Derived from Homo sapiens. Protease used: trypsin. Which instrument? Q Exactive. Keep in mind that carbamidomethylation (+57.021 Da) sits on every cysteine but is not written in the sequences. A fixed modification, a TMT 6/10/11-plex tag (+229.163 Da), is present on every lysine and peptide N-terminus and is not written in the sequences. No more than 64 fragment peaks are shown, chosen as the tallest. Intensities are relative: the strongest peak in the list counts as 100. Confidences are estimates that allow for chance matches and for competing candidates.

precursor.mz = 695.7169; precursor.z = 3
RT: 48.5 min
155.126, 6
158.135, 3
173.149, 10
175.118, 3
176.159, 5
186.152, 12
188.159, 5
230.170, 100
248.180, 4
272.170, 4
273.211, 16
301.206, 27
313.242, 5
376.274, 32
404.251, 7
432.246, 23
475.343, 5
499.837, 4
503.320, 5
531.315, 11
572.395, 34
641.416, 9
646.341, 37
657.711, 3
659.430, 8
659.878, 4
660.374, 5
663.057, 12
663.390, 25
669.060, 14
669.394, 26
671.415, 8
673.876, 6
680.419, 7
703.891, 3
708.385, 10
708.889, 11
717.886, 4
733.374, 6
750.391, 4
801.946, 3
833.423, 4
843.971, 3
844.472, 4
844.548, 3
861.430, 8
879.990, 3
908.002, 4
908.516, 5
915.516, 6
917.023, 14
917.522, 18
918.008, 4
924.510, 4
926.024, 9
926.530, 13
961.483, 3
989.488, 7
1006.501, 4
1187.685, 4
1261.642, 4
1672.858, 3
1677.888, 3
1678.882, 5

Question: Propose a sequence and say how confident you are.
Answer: AMVDSQQKS[Phospho]PVK
Est. probability: 99%

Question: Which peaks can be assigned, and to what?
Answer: {"376.274": "y1", "475.343": "y2", "572.395": "y3", "301.206": "b1", "432.246": "b2", "531.315": "b3", "646.341": "b4", "733.374": "b5", "861.430": "b6", "989.488": "b7", "673.876": "b8^2+", "641.416": "y4-H3PO4", "499.837": "y5-H3PO4^2+", "671.415": "y8-H3PO4^2+", "708.385": "b9-H3PO4^2+", "273.211": "a1", "404.251": "a2", "503.320": "a3", "663.057": "parent-H3PO4^3+", "230.170": "tag ion", "663.390": "parent-H3PO4^3+ 13C", "708.889": "b9-H3PO4^2+ 13C"}

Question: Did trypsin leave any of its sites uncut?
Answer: The missed-cleavage count is 1, with no cut after K8.

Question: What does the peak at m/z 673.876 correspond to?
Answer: m/z 673.876, ion b8^2+, the first 8 residues (AMVDSQQK), charge 2+.

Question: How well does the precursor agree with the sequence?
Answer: The computed m/z is 695.7176; the error is therefore -1.0 ppm.